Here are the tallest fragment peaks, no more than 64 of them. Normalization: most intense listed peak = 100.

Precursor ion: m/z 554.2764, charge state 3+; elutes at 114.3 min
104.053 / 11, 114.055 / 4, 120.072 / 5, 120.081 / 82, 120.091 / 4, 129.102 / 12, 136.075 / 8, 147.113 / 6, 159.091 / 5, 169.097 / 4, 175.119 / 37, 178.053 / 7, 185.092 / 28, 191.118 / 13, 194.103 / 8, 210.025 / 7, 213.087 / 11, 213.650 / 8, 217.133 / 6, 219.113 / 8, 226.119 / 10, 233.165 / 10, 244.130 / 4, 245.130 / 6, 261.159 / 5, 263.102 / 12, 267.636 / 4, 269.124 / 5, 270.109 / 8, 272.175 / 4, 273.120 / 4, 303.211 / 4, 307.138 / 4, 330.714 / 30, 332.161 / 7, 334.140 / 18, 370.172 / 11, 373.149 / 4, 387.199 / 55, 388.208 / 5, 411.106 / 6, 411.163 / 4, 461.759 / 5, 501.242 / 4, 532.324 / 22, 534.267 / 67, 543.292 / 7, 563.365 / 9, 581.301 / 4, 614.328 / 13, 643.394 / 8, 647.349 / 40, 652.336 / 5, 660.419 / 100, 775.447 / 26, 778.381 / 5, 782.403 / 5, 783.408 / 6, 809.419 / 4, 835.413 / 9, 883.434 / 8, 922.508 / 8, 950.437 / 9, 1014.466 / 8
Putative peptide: DKWLAPDGMIFPDR, probability 0.99
Calculated mass: 1659.8079 Da; Precursor mass error: -0.3 ppm; Explained intensity: 54%; Bonds covered: 10 of 13
Ion assignments:
104.053  imm M
114.055  b(2)-NH3++
120.081  imm F
159.091  imm W
169.097  internal AP
175.119  y(1)
185.092  internal PD-CO
194.103  y(3)++
213.087  internal PD
226.119  b(2)-H2O
233.165  internal IF-CO
244.130  b(2)
245.130  internal MI
261.159  internal IF
267.636  y(4)++
270.109  internal PDG
273.120  y(2)-NH3
370.172  y(3)-NH3
387.199  y(3)
534.267  y(4)
543.292  b(4)
614.328  b(5)
647.349  y(5)
835.413  y(7)
883.434  b(8)
950.437  y(8)
1014.466  b(9)

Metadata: Species: Dreissena rostriformis bugensis. Sample conditions: material: digestive gland. Cleaved with trypsin. Spectra were acquired on Q Exactive HF-X.